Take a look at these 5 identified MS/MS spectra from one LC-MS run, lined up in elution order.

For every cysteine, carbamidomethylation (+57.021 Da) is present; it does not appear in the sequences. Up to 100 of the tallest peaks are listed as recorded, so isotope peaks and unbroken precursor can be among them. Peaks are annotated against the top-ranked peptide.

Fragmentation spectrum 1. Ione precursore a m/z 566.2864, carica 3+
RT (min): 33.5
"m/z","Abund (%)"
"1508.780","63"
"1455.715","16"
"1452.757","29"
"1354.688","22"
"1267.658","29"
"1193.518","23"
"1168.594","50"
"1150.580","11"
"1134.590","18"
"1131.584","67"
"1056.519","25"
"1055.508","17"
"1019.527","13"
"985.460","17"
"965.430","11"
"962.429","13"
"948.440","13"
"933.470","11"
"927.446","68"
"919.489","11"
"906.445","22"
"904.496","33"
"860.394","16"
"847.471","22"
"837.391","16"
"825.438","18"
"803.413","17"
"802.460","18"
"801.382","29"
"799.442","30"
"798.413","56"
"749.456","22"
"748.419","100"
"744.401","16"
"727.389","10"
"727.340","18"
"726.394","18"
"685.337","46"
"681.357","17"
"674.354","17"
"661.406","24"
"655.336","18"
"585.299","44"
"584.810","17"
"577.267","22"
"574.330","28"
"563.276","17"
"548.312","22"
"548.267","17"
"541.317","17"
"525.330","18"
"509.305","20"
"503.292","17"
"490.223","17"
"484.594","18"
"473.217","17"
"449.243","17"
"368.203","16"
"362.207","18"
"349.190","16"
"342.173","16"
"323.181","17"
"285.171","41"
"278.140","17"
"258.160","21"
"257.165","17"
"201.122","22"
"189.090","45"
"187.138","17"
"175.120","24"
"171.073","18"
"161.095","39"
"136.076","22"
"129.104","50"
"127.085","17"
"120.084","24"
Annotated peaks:
a_2: 161.095
b_2: 189.090
y_5: 548.267
y_10^2: 584.810
y_6: 685.337
y_7: 798.413
y_8: 927.446
y_9: 1055.508
b_11-H2O: 1131.584
y_10-H2O: 1150.580
y_10: 1168.594
y_11: 1267.658
y_12: 1354.688
y_14: 1508.780
Best match: TSGPSVIQEIHQESGK
How sure: 0.99
Other candidates: -

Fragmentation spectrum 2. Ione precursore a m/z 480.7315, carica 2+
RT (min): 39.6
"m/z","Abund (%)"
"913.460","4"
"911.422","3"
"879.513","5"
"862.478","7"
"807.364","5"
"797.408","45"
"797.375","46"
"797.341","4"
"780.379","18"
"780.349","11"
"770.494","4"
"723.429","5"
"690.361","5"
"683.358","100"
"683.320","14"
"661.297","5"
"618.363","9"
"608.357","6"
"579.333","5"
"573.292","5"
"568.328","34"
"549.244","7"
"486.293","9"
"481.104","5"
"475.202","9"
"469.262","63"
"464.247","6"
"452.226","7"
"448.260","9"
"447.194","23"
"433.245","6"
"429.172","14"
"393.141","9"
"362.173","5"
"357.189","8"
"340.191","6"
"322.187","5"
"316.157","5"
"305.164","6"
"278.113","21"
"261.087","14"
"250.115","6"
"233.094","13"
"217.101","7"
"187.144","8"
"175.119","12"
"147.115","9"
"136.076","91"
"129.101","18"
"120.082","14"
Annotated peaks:
F immonium: 120.082
Y immonium: 136.076
y_1: 175.119
a_2: 250.115
b_2-NH3: 261.087
b_2: 278.113
y_2-NH3: 305.164
y_2: 322.187
int(DVF): 362.173
b_3: 393.141
y_3-NH3: 452.226
y_3: 469.262
y_4: 568.328
y_5: 683.358
y_6-NH3: 780.379
y_6: 797.408
Best match: YNDVFFR
How sure: 0.99
Other candidates: -

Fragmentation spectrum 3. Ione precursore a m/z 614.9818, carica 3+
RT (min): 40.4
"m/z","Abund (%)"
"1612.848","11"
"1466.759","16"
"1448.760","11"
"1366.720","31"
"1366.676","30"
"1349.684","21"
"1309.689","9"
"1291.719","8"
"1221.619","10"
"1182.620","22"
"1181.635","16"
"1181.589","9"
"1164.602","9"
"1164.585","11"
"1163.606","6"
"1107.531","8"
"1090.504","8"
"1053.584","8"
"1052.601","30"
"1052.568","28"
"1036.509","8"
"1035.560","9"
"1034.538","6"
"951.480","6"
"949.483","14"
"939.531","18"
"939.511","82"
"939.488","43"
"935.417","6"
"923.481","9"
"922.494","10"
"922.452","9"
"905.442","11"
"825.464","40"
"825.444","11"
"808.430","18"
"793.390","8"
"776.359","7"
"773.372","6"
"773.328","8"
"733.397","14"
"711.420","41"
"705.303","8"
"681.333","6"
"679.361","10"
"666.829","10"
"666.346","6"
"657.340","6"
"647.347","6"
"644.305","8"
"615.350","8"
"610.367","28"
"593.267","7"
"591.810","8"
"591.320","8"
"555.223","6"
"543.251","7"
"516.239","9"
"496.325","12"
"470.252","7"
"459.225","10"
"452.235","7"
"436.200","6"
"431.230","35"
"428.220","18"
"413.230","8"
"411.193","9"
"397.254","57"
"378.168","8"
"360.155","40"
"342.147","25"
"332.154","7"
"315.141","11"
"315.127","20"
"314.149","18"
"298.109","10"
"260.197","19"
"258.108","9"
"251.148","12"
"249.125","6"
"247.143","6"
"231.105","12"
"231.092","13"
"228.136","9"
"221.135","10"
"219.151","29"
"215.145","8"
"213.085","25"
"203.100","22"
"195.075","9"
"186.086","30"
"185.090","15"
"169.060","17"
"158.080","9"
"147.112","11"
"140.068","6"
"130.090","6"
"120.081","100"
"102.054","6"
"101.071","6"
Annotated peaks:
Q immonium: 101.071
a_1: 102.054
F immonium: 120.081
y_1: 147.112
int(GQ): 186.086
a_2: 203.100
b_2-H2O: 213.085
int(FV-CO): 219.151
int(LN): 228.136
int(FV): 247.143
int(TF): 249.125
int(QE): 258.108
y_2: 260.197
b_3-H2O: 360.155
b_3: 378.168
y_3: 397.254
y_7^2: 413.230
b_4-H2O: 459.225
y_8^2: 470.252
y_4: 496.325
b_5-H2O: 516.239
y_10^2: 591.320
y_5: 610.367
b_6-H2O: 644.305
y_6: 711.420
y_13^2: 733.397
y_7-NH3: 808.430
y_7: 825.464
y_8-NH3: 922.494
y_8: 939.511
y_9-NH3: 1035.560
y_9: 1052.601
y_10-H2O: 1163.606
y_10-NH3: 1164.602
y_10: 1181.635
y_11: 1309.689
y_12-NH3: 1349.684
y_12: 1366.720
y_13-NH3: 1448.760
y_14: 1612.848
Best match: ETFVGQELNNTNVHLK
How sure: 0.99
Other candidates: -

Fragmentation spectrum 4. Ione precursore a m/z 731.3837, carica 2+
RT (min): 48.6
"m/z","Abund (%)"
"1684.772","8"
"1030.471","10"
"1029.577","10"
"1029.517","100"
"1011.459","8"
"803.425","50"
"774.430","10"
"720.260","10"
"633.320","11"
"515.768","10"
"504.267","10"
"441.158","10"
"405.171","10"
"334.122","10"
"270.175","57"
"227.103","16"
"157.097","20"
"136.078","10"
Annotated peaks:
Y immonium: 136.078
b_2: 157.097
int(PE): 227.103
y_5: 633.320
y_7: 803.425
y_9: 1029.517
Best match: GVLYPEGLELSER
How sure: 0.90
Other candidates: -

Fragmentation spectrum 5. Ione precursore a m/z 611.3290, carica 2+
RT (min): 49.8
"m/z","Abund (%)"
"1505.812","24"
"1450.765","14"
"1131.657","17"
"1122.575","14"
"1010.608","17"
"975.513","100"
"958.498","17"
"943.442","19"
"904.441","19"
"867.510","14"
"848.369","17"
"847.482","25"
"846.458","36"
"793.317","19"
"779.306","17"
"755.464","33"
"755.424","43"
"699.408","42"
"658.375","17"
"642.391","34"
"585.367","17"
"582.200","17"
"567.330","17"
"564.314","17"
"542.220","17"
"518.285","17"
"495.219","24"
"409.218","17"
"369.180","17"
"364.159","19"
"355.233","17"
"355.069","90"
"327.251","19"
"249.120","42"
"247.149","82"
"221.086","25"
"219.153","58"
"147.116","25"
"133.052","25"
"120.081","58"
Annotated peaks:
F immonium: 120.081
y_1: 147.116
a_2: 219.153
b_2: 247.149
y_5: 585.367
y_6: 642.391
y_7: 699.408
y_8: 846.458
y_9-NH3: 958.498
y_9: 975.513
y_10: 1122.575
Best match: VFEFGGPEVLK
How sure: 0.99
Other candidates: -

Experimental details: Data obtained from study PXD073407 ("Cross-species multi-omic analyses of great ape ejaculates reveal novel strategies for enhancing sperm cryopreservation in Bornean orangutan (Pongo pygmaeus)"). Species in the dataset: Pan troglodytes and Pongo pygmaeus. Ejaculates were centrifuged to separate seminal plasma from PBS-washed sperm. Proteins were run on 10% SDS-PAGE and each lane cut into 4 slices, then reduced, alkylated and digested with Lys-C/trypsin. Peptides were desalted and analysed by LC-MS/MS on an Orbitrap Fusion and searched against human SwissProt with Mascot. Sample conditions: material: sperm cells. enzyme=trypsin. Acquisition instrument: Orbitrap Fusion.